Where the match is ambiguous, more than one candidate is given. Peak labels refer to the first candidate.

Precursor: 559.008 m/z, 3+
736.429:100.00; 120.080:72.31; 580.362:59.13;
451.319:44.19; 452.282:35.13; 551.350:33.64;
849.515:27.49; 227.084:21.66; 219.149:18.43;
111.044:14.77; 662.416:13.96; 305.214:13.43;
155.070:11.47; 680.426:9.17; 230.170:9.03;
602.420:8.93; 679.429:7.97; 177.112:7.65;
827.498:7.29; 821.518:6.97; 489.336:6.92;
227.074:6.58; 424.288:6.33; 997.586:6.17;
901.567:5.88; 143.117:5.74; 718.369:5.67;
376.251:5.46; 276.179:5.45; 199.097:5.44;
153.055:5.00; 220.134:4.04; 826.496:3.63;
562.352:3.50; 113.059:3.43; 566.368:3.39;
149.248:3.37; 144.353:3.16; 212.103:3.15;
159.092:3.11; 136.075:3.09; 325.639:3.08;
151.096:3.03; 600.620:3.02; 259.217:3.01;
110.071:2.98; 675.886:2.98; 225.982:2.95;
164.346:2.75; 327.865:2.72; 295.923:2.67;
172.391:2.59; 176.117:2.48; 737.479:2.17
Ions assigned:
mz,ion
451.319,y1
580.362,y2
679.429,y3
826.496,y4
452.282,b1
551.350,b2
736.429,b4
849.515,b5
562.352,y2-H2O
424.288,a1
821.518,a5
120.080,F immonium
305.214,whole tag
Proposed sequence: (+304.21)-FVQGIFVEK(+304.21) (high)
Formula: C68[13C]14H129N13[15N]4O19
Monoisotopic mass: 1674.0002 Da
Share of listed intensity explained: 63%
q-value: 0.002
Order not shown by the fragments: Q3-G4

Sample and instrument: The sample was obtained from Rattus norvegicus. Proteolysis was carried out with trypsin. Acquisition was done on Orbitrap Exploris 480. Processing: isotope clusters collapsed and converted to charge 1; other peaks left as measured.